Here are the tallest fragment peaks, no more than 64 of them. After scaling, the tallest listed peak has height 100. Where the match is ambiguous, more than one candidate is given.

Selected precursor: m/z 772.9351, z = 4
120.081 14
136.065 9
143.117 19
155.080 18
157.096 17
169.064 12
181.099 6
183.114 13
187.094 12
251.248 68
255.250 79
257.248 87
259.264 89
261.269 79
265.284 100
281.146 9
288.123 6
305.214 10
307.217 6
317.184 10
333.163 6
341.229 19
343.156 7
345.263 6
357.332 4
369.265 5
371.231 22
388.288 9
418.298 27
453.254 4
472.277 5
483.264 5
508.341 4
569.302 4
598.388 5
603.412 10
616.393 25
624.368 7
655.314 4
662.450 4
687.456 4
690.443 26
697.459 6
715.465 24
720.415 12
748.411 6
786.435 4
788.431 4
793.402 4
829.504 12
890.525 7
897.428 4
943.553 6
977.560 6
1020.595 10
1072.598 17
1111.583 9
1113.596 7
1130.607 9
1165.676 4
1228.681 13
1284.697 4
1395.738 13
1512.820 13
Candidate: [+304.2071]-LPTVGGNEGVGQVVAVGSSVSGLK[+304.2071]PGD [90%]
Modifications: a TMTpro tag on the N-terminus and a TMTpro tag on K24
Mass error: +1.7 ppm
Protein match: Enoyl-[acyl-carrier-protein] reductase, mitochondrial (Mecr, G3H1X7)
Organism: Cricetulus griseus
Precursor neutral mass: 3087.711 Da
Fragment assignments:
288.12,y3
305.21,whole tag
418.30,b1
598.39,b3-H2O
616.39,b3
697.46,b4-H2O
715.47,b4
720.42,y4
829.50,b6
890.53,y6
943.55,b7
977.56,y7
1072.60,b8
1130.61,y21++
1228.68,b10
1395.74,b12-H2O
1512.82,b13

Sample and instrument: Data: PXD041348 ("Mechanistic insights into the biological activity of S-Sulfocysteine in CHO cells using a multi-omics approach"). Organism: Cricetulus griseus. Experimental condition: run type: fraction series; strain: CHO-K1 GS; material: cells; extract: tryptic peptides, high pH reversed-phase fraction; fraction: fraction 3. Enzymatic digestion was performed using trypsin. Acquisition instrument: timsTOF Pro.